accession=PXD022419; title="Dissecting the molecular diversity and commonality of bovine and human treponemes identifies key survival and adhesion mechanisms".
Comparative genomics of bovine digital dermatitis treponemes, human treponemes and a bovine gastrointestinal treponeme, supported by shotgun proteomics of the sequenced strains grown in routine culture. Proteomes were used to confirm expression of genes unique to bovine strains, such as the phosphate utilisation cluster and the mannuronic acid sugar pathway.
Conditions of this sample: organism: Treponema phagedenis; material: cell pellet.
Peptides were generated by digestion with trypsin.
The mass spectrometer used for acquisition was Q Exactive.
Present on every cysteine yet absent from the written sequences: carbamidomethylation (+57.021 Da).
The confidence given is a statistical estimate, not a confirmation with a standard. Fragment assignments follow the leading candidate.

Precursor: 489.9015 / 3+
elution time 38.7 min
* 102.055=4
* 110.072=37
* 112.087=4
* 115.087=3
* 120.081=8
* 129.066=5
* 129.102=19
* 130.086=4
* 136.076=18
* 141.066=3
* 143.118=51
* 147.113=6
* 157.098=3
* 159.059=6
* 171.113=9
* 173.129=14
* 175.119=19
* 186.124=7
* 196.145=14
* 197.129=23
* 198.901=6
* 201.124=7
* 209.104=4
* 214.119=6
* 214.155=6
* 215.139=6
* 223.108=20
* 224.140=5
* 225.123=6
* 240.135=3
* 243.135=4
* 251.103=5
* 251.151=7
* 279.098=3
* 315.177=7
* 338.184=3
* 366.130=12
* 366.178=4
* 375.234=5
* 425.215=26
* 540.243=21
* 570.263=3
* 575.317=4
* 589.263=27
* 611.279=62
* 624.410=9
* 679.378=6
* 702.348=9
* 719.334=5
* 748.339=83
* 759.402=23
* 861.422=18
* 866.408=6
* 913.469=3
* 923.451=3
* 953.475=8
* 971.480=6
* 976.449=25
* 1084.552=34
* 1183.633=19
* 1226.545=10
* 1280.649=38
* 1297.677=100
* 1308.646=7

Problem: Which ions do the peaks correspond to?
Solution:
y1 175.119
y2 338.184
y3 425.215
y4 540.243
y5 611.279
y6 748.339
y7 861.422
y8 976.449
y9(2+) 570.263
y10 1226.545
b2-18 224.140
b2-17 225.123
b5-18 589.263
b6-18 702.348
a2 214.155
LS-28 internal 173.129
LS internal 201.124
HA internal 209.104
SY-28 internal 223.108
SY internal 251.103
LH internal 251.151
YD internal 279.098
SYD internal 366.130
DLH internal 366.178
immonium H 110.072
immonium R-17 112.087
immonium Y 136.076

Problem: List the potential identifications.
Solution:
1. QLSYDLHADSYR: 0.99

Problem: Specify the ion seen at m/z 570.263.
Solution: The peak at m/z 570.263 is the ion y9(2+), which here means the last 9 residues (YDLHADSYR), charge 2+.